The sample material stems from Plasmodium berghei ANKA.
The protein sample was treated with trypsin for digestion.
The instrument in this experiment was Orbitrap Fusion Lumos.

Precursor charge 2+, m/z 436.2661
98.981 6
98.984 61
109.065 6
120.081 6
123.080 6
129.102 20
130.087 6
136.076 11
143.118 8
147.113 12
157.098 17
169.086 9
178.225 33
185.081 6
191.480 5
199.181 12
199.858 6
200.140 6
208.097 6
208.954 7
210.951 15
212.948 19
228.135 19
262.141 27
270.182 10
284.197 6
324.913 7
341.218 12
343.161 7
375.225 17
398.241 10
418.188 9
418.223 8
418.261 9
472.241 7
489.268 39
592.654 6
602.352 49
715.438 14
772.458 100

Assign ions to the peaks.
y1 +K	147.113
y2 +D	262.141
y3 +L	375.225
y4 +N	489.268
y5 +I	602.352
y6 +L	715.438
y7 +G	772.458
b2 +VG	157.098
b3 +L	270.182
y1-NH3	130.087
y4-NH3	472.241
a2	129.102
int IN-CO	200.140
int IN	228.135
int GLI	284.197
int LIN	341.218
int NLD	343.161
int GLIN	398.241

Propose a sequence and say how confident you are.
VGLINLDK - very high, 99%

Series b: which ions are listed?
b2 and b3.

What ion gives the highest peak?
m/z 772.458 is due to y7, that is, the last 7 residues (GLINLDK), charge 1+.

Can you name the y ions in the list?
y1, y2, y3, y4, y5, y6 and y7.